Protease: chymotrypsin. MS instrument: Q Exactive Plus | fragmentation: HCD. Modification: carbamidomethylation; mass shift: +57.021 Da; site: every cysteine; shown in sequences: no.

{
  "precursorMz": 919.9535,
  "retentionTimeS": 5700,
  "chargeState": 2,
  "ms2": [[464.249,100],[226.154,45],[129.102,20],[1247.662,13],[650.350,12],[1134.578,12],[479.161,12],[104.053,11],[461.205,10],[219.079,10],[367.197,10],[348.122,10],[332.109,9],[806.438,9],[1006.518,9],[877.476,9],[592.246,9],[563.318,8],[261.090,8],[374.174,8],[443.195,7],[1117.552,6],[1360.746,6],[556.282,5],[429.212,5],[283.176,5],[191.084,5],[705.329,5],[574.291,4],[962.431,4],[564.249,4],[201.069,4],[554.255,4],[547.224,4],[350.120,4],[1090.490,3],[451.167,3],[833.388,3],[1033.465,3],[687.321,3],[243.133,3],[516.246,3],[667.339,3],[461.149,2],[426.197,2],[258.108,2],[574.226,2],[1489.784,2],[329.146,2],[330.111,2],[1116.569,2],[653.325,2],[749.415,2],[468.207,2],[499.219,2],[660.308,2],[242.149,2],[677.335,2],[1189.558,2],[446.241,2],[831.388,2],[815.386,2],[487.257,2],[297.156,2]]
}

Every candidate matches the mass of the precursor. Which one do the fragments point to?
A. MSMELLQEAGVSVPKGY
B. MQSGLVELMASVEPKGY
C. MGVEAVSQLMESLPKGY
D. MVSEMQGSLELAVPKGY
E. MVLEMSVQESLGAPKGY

It's A: MSMELLQEAGVSVPKGY.

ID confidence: 99%
Assignments:
| m/z | ion |
|---|---|
| 104.053 | Imm-M |
| 191.084 | a(2)+ |
| 201.069 | b(2)-H2O+ |
| 219.079 | b(2)+ |
| 226.154 | internal-PK |
| 242.149 | internal-LQ |
| 243.133 | internal-EL |
| 258.108 | internal-QE |
| 261.090 | internal-ME |
| 283.176 | internal-PKG |
| 329.146 | internal-QEA |
| 330.111 | internal-SME-H2O |
| 332.109 | b(3)-H2O+ |
| 348.122 | internal-SME |
| 350.120 | b(3)+ |
| 367.197 | y(3)+ |
| 374.174 | internal-MEL |
| 446.241 | y(4)-H2O+ |
| 451.167 | a(4)+ |
| 461.149 | b(4)-H2O+ |
| 461.205 | internal-SMEL |
| 464.249 | y(4)+ |
| 479.161 | b(4)+ |
| 487.257 | internal-MELL |
| 563.318 | y(5)+ |
| 564.249 | a(5)+ |
| 592.246 | b(5)+ |
| 650.350 | y(6)+ |
| 677.335 | a(6)+ |
| 687.321 | b(6)-H2O+ |
| 705.329 | b(6)+ |
| 749.415 | y(7)+ |
| 806.438 | y(8)+ |
| 833.388 | b(7)+ |
| 877.476 | y(9)+ |
| 962.431 | b(8)+ |
| 1006.518 | y(10)+ |
| 1033.465 | b(9)+ |
| 1090.490 | b(10)+ |
| 1116.569 | y(11)-H2O+ |
| 1117.552 | y(11)-NH3+ |
| 1134.578 | y(11)+ |
| 1189.558 | b(11)+ |
| 1247.662 | y(12)+ |
| 1360.746 | y(13)+ |
| 1489.784 | y(14)+ |